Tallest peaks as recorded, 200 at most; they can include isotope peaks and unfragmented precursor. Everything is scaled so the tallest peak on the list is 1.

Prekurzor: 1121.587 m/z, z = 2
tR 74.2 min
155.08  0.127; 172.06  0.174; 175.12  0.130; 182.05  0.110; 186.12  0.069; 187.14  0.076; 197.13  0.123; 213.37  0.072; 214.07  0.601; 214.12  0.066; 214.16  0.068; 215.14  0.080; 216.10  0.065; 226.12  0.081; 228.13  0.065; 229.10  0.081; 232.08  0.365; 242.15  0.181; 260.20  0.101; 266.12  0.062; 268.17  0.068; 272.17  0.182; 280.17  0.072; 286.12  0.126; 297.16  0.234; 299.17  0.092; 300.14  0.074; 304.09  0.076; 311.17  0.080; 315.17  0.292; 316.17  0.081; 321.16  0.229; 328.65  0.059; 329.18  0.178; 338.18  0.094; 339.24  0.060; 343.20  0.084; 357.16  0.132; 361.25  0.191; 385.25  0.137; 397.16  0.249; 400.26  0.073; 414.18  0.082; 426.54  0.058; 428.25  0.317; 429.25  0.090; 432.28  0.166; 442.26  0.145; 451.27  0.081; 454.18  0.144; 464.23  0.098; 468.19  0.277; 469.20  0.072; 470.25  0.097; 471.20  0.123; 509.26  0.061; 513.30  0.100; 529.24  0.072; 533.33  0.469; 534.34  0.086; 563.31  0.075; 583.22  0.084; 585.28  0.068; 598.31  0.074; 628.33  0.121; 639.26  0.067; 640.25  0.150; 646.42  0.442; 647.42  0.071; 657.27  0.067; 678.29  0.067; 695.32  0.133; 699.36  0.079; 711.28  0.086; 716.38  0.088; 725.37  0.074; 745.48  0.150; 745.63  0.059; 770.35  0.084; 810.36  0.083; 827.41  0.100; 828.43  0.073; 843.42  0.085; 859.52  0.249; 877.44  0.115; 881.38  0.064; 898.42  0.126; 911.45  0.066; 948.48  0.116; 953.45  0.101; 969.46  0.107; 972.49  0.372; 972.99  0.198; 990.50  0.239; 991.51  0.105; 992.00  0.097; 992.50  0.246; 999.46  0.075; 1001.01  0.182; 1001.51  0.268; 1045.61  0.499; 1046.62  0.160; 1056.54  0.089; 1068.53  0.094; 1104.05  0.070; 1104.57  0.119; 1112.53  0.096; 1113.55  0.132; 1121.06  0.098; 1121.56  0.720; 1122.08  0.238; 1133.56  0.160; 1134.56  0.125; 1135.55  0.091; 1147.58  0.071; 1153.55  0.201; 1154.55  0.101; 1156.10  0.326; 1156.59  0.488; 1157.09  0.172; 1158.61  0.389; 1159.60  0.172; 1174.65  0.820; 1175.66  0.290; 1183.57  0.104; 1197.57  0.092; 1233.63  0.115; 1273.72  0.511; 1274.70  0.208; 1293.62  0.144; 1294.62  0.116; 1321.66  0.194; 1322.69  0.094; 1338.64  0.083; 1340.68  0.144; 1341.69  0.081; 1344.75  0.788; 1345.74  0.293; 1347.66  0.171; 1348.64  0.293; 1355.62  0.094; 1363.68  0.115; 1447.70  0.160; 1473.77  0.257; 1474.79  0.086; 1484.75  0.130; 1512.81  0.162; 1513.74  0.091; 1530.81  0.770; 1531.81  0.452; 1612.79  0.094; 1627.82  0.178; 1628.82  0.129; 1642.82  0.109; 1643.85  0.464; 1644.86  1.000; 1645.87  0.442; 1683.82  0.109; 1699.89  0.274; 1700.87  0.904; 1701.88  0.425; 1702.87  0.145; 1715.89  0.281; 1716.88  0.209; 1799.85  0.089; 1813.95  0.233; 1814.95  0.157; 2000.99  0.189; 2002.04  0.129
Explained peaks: 260.20 is y2 +LK | 361.25 is y3 +T | 432.28 is y4 +A | 533.33 is y5 +T | 646.42 is y6 +L | 745.48 is y7 +V | 859.52 is y8 +N | 1045.61 is y9 +W | 1174.65 is y10 +E | 1273.72 is y11 +V | 1344.75 is y12 +A | 1473.77 is y13 +E | 1530.81 is y14 +G | 1644.86 is y15 +N | 1715.89 is y16 +A | 972.49 is y18++ +PM | 2000.99 is y19 +G | 1001.01 is y19++ | 242.15 is b2 +LQ | 299.17 is b3 +G | 598.31 is b6 +PMA | 898.42 is b9 +NGE | 969.46 is b10 +A | 1068.53 is b11 +V | 1197.57 is b12 +E | 1512.81 is y14-H2O | 1627.82 is y15-NH3 | 992.50 is y19-NH3++ | 1056.54 is y20-NH3++ | 509.26 is b5-H2O | 695.32 is b7-NH3 | 881.38 is b9-NH3 | 214.16 is a2 | 155.08 is internal GP | 186.12 is internal NV-CO | 187.14 is internal LT-CO | 197.13 is internal LT-H2O | 214.12 is internal NV | 215.14 is internal LT | 229.10 is internal PM | 286.12 is internal GPM | 300.14 is internal PMA | 357.16 is internal GPMA | 414.18 is internal QGPM | 428.25 is internal NVLT | 471.20 is internal PMANG | 529.24 is internal VEWN | 429.25 is internal NVLT isotope | 534.34 is y5 isotope | 647.42 is y6 isotope | 972.99 is y18++ isotope | 1001.51 is y19++ isotope | 1175.66 is y10 isotope | 1345.74 is y12 isotope | 1531.81 is y14 isotope | 1628.82 is y15-NH3 isotope | 1645.87 is y15 isotope | 1716.88 is y16 isotope
First choice: LQGPMANGEAVEWNVLTATLK
Certainty: fairly high
Other possibilities: n/a
Mods: none; Chemical formula: C99H160N26O31S; Monoisotopic mass: 2241.1464 Da; Backbone bonds with an ion: 17 of 20; Residues whose order the peaks leave open: L1-Q2, P4-M5, L20-K21

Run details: Source species: Maribacter sp. MAR_2009_72. Conditions of this sample: strain: MAR_2009_72 (DSM 29384); material: cells; medium: HaHa_100V with 0.3 g/L casamino acids; treatment: galactose; dose: 2 g/L; time: harvest at OD600 0.25. Peptides were produced with trypsin as the protease. The instrument was Q Exactive HF, and the fragmentation method was HCD.